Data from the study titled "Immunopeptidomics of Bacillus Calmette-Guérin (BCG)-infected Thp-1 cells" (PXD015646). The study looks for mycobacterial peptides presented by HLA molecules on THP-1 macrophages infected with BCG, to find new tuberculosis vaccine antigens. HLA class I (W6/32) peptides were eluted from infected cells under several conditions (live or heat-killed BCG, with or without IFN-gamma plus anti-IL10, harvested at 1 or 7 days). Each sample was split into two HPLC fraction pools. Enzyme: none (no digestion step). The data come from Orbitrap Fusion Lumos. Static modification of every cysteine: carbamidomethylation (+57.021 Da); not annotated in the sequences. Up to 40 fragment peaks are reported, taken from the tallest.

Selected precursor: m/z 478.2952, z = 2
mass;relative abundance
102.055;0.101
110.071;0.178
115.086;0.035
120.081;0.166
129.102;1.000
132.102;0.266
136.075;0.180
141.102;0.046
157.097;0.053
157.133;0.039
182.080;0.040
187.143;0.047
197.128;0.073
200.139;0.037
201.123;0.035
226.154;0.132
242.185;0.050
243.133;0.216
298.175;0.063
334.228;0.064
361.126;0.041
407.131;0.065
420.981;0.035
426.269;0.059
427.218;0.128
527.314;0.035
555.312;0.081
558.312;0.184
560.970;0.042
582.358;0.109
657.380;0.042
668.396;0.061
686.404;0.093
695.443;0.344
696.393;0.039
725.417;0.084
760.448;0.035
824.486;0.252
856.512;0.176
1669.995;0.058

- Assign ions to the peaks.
  y1 (132.10), y5 (558.31), y6 (686.40), y8 (856.51), b2 (157.10), b6 (582.36), b7 (695.44), b8 (824.49), y2-H2O (243.13), y6-H2O (668.40), a2 (129.10), a3 (242.19), int SL (201.12), int KP (226.15), int PSL (298.18), int IKPS (426.27), int PSLE (427.22), imm E (102.06)

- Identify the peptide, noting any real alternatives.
  VGIKPSLEL (99%)